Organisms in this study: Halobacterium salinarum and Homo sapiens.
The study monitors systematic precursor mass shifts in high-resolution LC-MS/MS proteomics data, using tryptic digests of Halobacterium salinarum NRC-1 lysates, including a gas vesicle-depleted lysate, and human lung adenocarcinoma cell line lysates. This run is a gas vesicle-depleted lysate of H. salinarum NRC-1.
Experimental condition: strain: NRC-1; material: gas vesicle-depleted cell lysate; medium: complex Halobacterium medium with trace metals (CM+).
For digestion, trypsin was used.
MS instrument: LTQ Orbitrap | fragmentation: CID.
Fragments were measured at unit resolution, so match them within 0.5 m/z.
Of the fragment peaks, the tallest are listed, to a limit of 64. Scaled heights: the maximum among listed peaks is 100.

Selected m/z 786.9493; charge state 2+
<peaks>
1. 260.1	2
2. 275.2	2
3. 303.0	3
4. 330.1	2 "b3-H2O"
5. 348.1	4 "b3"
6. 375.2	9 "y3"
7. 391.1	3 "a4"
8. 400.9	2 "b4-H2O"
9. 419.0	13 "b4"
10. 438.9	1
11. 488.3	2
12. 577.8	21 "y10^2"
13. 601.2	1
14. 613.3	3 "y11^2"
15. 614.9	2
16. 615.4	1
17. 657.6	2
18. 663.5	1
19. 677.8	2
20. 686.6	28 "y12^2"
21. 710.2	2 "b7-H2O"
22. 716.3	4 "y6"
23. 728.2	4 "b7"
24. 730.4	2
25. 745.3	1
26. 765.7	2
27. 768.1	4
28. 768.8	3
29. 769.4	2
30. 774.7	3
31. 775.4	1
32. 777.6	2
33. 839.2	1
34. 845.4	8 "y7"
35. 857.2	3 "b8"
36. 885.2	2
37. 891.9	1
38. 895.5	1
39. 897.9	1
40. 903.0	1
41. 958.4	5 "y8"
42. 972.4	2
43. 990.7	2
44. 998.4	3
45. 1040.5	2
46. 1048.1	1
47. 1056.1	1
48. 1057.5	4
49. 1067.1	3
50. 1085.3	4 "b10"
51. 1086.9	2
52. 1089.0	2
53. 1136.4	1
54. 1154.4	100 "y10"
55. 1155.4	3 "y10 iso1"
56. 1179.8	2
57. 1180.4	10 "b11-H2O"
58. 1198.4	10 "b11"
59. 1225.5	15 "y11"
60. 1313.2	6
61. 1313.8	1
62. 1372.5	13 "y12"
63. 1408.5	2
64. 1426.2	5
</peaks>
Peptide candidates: {"SIFAPVLEDLIDLK": "almost certain, 99%"}
Elemental formula: C74H121N15O22 | Precursor error: +1.9 ppm | Share of listed intensity explained: 76% | Cleavages seen: 8 of 13